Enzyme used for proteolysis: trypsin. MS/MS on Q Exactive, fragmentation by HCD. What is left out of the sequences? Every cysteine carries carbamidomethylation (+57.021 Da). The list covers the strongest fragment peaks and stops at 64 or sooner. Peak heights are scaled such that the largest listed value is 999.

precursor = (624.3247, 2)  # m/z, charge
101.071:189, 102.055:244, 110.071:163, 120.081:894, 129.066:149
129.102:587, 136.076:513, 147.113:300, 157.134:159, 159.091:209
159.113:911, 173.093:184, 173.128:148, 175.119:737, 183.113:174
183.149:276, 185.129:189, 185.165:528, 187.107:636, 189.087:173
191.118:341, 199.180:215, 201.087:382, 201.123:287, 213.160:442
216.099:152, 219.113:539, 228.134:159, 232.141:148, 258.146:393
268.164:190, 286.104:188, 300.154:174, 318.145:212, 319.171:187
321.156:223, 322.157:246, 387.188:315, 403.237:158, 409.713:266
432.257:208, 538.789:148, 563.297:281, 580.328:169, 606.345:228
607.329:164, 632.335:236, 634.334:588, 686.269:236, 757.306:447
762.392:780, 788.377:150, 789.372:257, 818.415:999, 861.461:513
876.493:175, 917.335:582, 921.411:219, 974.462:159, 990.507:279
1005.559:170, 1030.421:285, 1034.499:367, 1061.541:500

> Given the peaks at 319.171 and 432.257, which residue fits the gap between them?
The residue mass of leucine or isoleucine (L/I) is 113.084, which matches the gap of 113.086.

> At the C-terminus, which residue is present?
That is arginine (R).

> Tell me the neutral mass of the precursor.
In daltons, 1246.635, from (m/z − 1.00728) × 2.

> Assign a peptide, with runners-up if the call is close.
SVAEVQAMLSGR - 99%

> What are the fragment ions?
101.071 -> immonium Q; 102.055 -> immonium E; 159.113 -> a2; 175.119 -> y1; 187.107 -> b2; 232.141 -> y2; 258.146 -> b3; 300.154 -> internal-VAE; 319.171 -> y3; 387.188 -> b4; 432.257 -> y4; 563.297 -> y5; 634.334 -> y6; 762.392 -> y7; 861.461 -> y8; 990.507 -> y9; 1061.541 -> y10

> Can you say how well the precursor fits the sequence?
Error +0.7 ppm vs. calculated m/z 624.3243.